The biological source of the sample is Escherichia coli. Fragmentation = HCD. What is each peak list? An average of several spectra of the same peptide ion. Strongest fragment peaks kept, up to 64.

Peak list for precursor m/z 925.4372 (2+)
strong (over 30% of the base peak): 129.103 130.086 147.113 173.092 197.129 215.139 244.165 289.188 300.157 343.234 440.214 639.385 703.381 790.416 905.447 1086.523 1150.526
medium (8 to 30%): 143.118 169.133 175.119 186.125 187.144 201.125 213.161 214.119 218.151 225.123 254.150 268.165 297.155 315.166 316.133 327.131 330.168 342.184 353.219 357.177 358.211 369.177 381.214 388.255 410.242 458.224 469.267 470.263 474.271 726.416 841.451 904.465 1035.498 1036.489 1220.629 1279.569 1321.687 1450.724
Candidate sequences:
* ATIDGLENMN(deam)SPAM(ox)VAAK (prob. 65%)
* ATIDGLEN(deam)MNSPAM(ox)VAAK (prob. 35%)
Localization is not certain.
Ion assignments for the leading candidate: y1-H2O (129.10), y1-NH3 (130.09), y1 (147.11), b2 (173.09), y2-NH3 (201.13), y2 (218.15), b3-H2O (268.17), y3 (289.19), int(GLE) (300.16), int(PAM(ox)) (316.13), int(TID) (330.17), int(LEN) (357.18), y4 (388.26), b5-H2O (440.21), b5 (458.22), y7-CH4SO (639.39), y7 (703.38), y8-CH4SO (726.42), y8 (790.42), y9-CH4SO (841.45), y9 (905.45), y10 (1036.49), y11-CH4SO (1086.52), y11 (1150.53), y12 (1279.57)